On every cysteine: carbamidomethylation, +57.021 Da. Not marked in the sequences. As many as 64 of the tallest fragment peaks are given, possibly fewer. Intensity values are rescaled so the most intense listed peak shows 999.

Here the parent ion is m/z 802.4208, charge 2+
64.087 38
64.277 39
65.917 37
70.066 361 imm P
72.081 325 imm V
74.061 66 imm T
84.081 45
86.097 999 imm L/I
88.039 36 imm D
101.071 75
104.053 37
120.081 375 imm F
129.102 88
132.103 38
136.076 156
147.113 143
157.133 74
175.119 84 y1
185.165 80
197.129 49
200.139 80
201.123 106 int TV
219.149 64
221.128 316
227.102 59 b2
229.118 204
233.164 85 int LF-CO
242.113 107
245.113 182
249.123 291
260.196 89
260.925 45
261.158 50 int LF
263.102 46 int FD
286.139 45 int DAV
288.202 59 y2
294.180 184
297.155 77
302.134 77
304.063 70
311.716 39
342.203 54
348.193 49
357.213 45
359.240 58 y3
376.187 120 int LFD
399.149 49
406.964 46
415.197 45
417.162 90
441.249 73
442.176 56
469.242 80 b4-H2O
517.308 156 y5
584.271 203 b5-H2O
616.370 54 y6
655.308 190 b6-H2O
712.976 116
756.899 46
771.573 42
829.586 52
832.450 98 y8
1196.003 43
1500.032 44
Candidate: EPLFDAVDTVSAALR
P(correct): 99%
Modifications: none; Monoisotopic mass: 1602.8253 Da; Precursor error: +1.1 ppm; Cleavages seen: 7 of 14; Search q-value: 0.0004; From protein: Argininosuccinate lyase (CNAG_02825, J9VHI3); Residues: 335-349; Taxon: Cryptococcus neoformans; Residues whose order the peaks leave open: E1-P2, L3-V7, D8-T9, S11-A12

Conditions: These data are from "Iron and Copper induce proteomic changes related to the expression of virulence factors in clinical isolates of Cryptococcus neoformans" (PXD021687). The sample was prepared from Cryptococcus neoformans VNI. Sample details: strain: clinical isolate 2807 (VNI); material: cytoplasmic protein extract of yeast cells; medium: minimal medium. Proteolytic enzyme: trypsin. These spectra were measured on Q Exactive HF.